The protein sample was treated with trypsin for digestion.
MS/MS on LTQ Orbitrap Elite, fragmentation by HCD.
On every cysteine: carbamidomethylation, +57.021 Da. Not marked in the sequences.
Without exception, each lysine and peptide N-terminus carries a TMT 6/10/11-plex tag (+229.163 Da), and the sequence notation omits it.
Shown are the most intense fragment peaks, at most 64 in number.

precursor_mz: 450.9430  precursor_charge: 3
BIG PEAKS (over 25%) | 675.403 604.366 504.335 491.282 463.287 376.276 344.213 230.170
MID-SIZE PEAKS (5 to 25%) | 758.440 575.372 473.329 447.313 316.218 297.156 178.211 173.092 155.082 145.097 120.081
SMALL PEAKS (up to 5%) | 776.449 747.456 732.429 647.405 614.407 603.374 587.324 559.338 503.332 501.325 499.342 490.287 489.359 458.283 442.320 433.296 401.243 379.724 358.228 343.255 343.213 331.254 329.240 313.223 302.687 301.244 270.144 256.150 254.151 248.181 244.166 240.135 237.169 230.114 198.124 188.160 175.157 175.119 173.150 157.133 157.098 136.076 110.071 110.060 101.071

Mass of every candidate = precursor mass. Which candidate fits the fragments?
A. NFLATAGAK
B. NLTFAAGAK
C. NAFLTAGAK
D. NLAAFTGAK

Pick A, NFLATAGAK.

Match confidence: 99%
Peak labels:
ion	m/z
y1	376.276
y2	447.313
y3	504.335
y4	575.372
y6	747.456
b1	344.213
b2	491.282
b3	604.366
b4	675.403
b5	776.449
b5-H2O	758.440
a1	316.218
a2	463.287
a4	647.405
int. AT-CO	145.097
int. AT-H2O	155.082
int. AT	173.092
int. TAG	230.114
F immonium	120.081
intact tag	230.170